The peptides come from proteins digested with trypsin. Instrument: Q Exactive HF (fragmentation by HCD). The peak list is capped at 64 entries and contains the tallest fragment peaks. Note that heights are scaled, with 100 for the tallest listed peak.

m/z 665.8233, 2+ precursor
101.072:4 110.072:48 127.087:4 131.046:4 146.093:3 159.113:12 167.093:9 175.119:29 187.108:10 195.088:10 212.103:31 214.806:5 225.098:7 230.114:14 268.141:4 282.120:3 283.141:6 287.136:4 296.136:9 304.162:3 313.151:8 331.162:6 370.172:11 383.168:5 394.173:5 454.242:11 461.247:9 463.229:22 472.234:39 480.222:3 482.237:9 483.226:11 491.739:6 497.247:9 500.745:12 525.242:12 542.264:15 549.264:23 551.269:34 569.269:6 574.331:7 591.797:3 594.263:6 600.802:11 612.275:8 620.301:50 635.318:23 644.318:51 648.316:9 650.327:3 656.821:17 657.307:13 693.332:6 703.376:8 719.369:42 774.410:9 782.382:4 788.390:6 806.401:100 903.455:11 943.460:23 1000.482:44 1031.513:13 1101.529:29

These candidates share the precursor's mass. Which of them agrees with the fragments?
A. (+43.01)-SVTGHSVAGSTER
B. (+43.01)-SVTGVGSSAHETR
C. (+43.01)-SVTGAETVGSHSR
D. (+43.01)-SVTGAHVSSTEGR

A, which is (+43.01)-SVTGHSVAGSTER. Matching the b and y ions to the spectrum gives 19 for A, 12 for B, 12 for C and 13 for D.

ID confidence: 90%
Interpreted peaks:
mz,ion
175.12,y1
304.16,y2
549.26,y5
620.30,y6
719.37,y7
806.40,y8
943.46,y9
472.23,y9^2+
1000.48,y10
500.75,y10^2+
1101.53,y11
551.27,y11^2+
600.80,y12^2+
131.05,b1
230.11,b2
331.16,b3
525.24,b5
612.28,b6
782.38,b8
287.14,y2-17
788.39,y8-18
463.23,y9-18^2+
491.74,y10-18^2+
542.26,y11-18^2+
591.80,y12-18^2+
212.10,b2-18
313.15,b3-18
370.17,b4-18
594.26,b6-18
693.33,b7-18
497.25,a5
656.82,parent-18^2+
657.31,parent-17^2+
159.11,int. SV-28
167.09,int. GH-28
187.11,int. SV
195.09,int. GH
225.10,int. HS
282.12,int. GHS
296.14,int. TGH
383.17,int. TGHS
110.07,imm H